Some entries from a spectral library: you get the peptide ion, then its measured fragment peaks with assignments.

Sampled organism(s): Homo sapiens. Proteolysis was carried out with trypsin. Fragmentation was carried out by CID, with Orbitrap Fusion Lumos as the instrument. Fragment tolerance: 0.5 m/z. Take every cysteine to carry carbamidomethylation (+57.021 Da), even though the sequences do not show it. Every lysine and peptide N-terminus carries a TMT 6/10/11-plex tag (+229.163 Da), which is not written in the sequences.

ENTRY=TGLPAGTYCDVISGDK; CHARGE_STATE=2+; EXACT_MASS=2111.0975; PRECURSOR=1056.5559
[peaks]
331.17  7 [b1]
376.30  33 [y1]
377.30  8 [y1 iso1]
388.20  21 [b2]
473.23  22 [a3 or y2-H2O]
474.26  10
501.22  50 [b3]
502.19  16 [b3 iso1]
548.31  9 [y3]
635.37  26 [y4]
636.32  10 [y4 iso1]
669.48  8 [b5]
748.36  11 [y5]
749.38  8
806.45  8 [y13++]
807.21  8
828.20  7
847.43  39 [y6]
848.41  16 [y6 iso1]
870.97  8
939.10  6
963.14  9
970.56  7
978.42  8
1009.35  10
1011.61  7
1021.12  15
1025.07  16
1026.14  9
1035.55  25
1039.06  27
1047.86  17
1048.63  8
1123.30  10
1124.44  6
1206.67  7
1265.54  21 [b10]
1266.57  38
1267.46  7
1285.82  10
1286.58  7
1364.57  7 [b11]
1365.49  18
1384.76  9
1387.78  7
1443.65  10 [y11]
1444.73  19
1478.86  14
1565.62  8
1594.62  10 [y13-NH3]
1611.78  35 [y13]
1612.82  100
1613.86  17
1719.79  7 [b15-NH3]
1736.73  13 [b15]
1737.72  47
1738.54  9
1782.88  10
1883.81  11
1938.06  7
1954.98  7
1955.92  28
1958.02  9
1958.80  9
Confidence: 99%

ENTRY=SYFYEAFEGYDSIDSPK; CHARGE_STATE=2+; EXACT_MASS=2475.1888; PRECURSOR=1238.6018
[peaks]
376.29  31 [y1]
473.25  31 [y2]
480.30  16 [b2]
542.21  12
560.30  85 [y3]
561.42  28 [y3 iso1]
627.35  26 [b3]
675.48  11 [y4]
715.44  12
716.36  15
717.27  12
790.35  19 [b4]
791.42  15
875.47  49 [y6]
876.51  30 [y6 iso1]
919.26  36 [b5]
919.93  17
920.55  26
990.49  69 [y7 or b6]
991.58  38
1041.49  16
1042.51  16
1058.36  40
1059.24  16
1084.57  12
1110.49  11
1137.47  22 [b7]
1138.38  25
1152.41  12
1154.62  11
1160.97  11
1173.58  13
1192.67  11 [y9-H2O]
1195.37  15
1206.64  15
1207.27  36
1210.72  35 [y9]
1211.77  38
1221.24  31
1266.52  33 [b8]
1267.58  43
1268.52  12
1323.61  13 [b9]
1324.62  16
1339.67  13 [y10]
1340.65  17
1366.48  21
1435.75  11
1436.76  11
1486.61  18 [b10 or y11]
1487.67  48
1557.83  27 [y12]
1558.76  37
1601.70  43 [b11]
1602.64  58
1687.75  19
1688.81  14
1762.94  11
1784.63  12
1850.76  16
1899.81  12
1916.90  29 [b14]
1917.80  100
1918.67  23
Confidence: 99%

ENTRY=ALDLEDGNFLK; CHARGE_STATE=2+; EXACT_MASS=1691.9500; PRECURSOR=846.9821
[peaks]
376.31  28 [y1]
489.27  14 [y2]
529.31  54 [b3]
557.27  14
621.25  26
636.52  11 [y3]
663.44  12
671.09  12
697.80  18
699.75  15
719.16  21
723.52  13
734.62  29
742.57  12
745.55  13
747.32  45
748.40  11
750.56  11 [y4]
756.35  11
768.01  11
771.47  22 [b5]
772.82  26
776.66  14
780.16  11
781.94  11
785.40  15
788.35  12
789.51  12
799.51  12
805.08  11
807.40  55 [y5]
808.44  19 [y5 iso1]
810.50  23
811.37  13
812.30  11
815.10  39
816.36  25
819.26  13
820.42  13
821.12  14
825.20  100
826.39  23
827.18  17
829.27  47
830.82  30
831.81  31
832.84  12
834.40  20
835.68  21
838.23  43 [precursor-H2O++]
886.44  45 [b6]
922.40  17 [y6]
974.63  23
1001.45  12
1051.67  14 [y7]
1057.40  11 [b8]
1072.52  39
1073.32  11
1164.54  30 [y8]
1204.56  11 [b9]
1279.62  12 [y9]
1392.80  12 [y10]
1535.75  20
1537.80  12
Confidence: 99%

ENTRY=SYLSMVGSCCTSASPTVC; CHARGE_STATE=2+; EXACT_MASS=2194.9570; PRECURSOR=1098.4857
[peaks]
473.30  3
476.17  17 [y4]
477.14  5 [y4 iso1]
480.21  2 [b2]
563.25  11 [y5]
564.24  5 [y5 iso1]
593.33  5 [b3]
680.51  3 [b4]
778.10  2
808.74  3
811.38  6 [b5]
812.32  4
852.40  2
861.32  11
910.41  23 [b6]
911.54  19
942.49  2
951.48  8
960.52  4
967.41  3 [b7]
968.47  2
982.43  2
983.34  3
987.07  3
992.11  10
1000.36  9
1001.13  100
1010.04  18
1011.04  3
1054.57  5 [b8]
1055.59  5
1067.15  3
1071.32  3
1072.30  29
1077.44  6
1078.29  4
1081.21  7
1142.41  2 [y10]
1143.54  3
1214.55  3 [b9]
1215.48  2 [b9 iso1]
1229.35  2 [y11]
1230.37  2
1268.52  2 [y12-H2O]
1286.45  9 [y12]
1287.50  16
1288.54  4
1375.56  2
1385.59  2 [y13]
1386.55  3
1475.60  2 [b11]
1476.60  5
1517.63  2
1562.70  2 [b12]
1563.59  3
1604.60  3
1633.66  11 [b13]
1634.66  28
1635.59  6
1703.75  2
1720.72  15 [b14]
1721.71  40
1722.88  9
1919.81  2
Confidence: 99%

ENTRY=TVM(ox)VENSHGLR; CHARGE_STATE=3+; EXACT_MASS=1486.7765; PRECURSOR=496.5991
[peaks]
230.20  1
241.71  2
262.22  1
262.96  2
280.73  3
285.57  1
289.25  2
310.98  1
342.18  2
345.29  3 [y3]
376.28  5
397.85  2
430.32  2 [b2]
446.89  2
448.09  1
455.04  1
455.84  27
459.17  2
460.61  2
464.49  22
465.51  2
466.50  6
469.62  14
471.50  1
474.28  2
475.44  100
476.69  3
477.57  1
478.71  2
479.67  2
481.08  5
482.24  7 [y4]
483.42  2 [y4 iso1]
485.01  7
486.09  1
487.58  7
488.56  1
489.41  1
490.63  12 [precursor-H2O+++]
513.28  2
519.12  2
558.31  1
559.63  2
560.35  15 [b3-NH3]
561.39  3 [b3-NH3 iso1]
563.22  1
569.20  2 [y5]
572.45  2
577.34  4 [b3]
608.26  1
616.47  1
657.51  1
665.62  1
666.55  2
672.28  1
676.33  3 [b4]
683.26  6 [y6]
805.51  2
834.59  2
835.49  1
Confidence: 99%